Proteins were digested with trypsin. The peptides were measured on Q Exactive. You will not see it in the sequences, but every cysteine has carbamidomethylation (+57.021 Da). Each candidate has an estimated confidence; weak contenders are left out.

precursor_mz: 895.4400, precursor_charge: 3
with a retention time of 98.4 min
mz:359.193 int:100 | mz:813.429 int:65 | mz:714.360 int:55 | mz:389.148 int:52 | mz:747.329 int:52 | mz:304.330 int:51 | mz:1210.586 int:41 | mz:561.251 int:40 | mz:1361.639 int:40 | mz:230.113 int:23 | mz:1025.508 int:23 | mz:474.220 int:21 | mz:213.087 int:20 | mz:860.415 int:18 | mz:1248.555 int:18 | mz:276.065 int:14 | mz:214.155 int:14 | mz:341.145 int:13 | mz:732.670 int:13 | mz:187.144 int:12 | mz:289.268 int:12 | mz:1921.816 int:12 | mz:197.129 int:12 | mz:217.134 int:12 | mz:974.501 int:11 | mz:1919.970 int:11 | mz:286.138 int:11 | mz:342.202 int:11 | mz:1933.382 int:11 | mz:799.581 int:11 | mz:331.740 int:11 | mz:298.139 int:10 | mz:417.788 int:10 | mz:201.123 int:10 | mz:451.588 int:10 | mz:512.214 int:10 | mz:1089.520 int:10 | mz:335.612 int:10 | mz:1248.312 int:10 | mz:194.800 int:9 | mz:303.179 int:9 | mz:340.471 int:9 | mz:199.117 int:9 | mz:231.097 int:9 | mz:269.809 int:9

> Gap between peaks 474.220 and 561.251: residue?
The difference is 87.031, which corresponds to serine (S), residue mass 87.032.

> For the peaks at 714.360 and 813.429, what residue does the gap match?
Delta = 99.069; match: valine (V) (residue mass 99.068).

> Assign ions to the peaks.
| m/z | ion |
|---|---|
| 359.193 | y3 |
| 474.220 | y4 |
| 561.251 | y5 |
| 747.329 | y6 |
| 860.415 | y7 |
| 1248.555 | y10 |
| 1361.639 | y11 |
| 714.360 | b6 |
| 813.429 | b7 |
| 1025.508 | b9 |
| 1210.586 | b11 |
| 1919.970 | b17-18 |
| 217.134 | a2 |
| 197.129 | int(VP) |
| 213.087 | int(PD) |
| 276.065 | int(CD) |
| 341.145 | int(PDQ) |
| 342.202 | int(DLL) |
| 389.148 | int(LCD) |

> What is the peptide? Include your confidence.
IMRPTDVPDQGLLCDLLWSDPDK
Match confidence: confident, 99%
Other contenders: n/a

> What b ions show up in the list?
b6, b7, b9 and b11.

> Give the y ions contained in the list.
y3, y4, y5, y6, y7, y10 and y11.

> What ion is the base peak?
m/z 359.193 = y3; the last 3 residues (PDK), charge 1+.